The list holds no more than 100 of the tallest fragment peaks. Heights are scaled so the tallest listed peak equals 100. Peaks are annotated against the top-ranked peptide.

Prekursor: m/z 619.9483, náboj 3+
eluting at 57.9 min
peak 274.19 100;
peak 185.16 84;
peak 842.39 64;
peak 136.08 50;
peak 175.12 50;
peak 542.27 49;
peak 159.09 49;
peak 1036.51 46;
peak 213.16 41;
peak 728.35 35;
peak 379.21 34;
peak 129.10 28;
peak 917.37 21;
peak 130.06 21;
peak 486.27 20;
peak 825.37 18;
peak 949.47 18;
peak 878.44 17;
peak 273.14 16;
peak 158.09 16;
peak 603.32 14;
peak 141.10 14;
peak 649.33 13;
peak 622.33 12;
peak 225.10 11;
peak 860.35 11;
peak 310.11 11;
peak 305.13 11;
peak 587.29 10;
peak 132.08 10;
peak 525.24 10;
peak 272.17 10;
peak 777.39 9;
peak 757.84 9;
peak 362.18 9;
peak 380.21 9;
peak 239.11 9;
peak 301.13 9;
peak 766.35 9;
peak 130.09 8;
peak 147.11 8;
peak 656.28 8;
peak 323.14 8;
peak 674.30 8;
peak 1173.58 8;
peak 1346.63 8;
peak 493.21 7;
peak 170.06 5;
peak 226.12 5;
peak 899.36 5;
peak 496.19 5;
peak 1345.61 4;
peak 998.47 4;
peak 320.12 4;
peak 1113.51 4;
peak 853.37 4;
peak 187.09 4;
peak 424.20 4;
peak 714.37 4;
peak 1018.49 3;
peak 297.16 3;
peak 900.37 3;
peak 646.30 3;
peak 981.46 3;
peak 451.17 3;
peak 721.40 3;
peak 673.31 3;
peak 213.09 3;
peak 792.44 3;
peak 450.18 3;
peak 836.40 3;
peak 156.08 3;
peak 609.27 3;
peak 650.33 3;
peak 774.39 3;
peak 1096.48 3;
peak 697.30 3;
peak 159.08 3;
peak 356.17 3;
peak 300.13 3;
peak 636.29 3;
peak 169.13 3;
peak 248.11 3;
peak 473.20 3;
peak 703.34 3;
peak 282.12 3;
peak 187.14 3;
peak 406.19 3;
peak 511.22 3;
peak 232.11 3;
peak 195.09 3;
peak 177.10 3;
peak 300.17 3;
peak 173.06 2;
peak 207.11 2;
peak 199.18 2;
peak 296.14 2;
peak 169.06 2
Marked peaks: 175.12 (y1 +R) | 379.21 (y3 +GF) | 542.27 (y4 +Y) | 728.35 (y5 +W) | 842.39 (y6 +N) | 998.47 (y8 +GV) | 1113.51 (y9 +D) | 323.14 (b3 +GQH) | 424.20 (b4 +T) | 511.22 (b5 +S) | 674.30 (b6 +Y) | 860.35 (b8 +AD) | 917.37 (b9 +G) | 362.18 (y3-NH3) | 525.24 (y4-NH3) | 356.17 (y5-NH3^2+) | 825.37 (y6-NH3) | 981.46 (y8-NH3) | 1096.48 (y9-NH3) | 169.06 (b2-NH3) | 305.13 (b3-H2O) | 406.19 (b4-H2O) | 493.21 (b5-H2O) | 656.28 (b6-H2O) | 899.36 (b9-H2O) | 450.18 (b9-H2O^2+) | 158.09 (a2) | 173.06 (int(DG)) | 239.11 (int(HT)) | 273.14 (int(NW-CO)) | 301.13 (int(NW)) | 136.08 (Y immonium) | 159.09 (W immonium)
Best hit: GQHTSYADGVNWYGFR (99%)
Modifications: none; Chemical formula: C84H112N24O25; Precursor mass error: +0.0 ppm; Explained intensity: 44%; Bond coverage: 12 of 15; From protein: Fibrinogen C-terminal domain-containing protein (DPMN_008971, A0A9D4RXT6); Position in protein: 323-338; Observed mass: 1856.823 Da; Order not shown by the fragments: G1-H3, G14-F15

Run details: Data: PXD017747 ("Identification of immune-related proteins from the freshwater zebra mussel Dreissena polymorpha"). Organism of origin: Dreissena polymorpha. Protease used: trypsin. Tandem mass spectra were obtained on Q Exactive HF.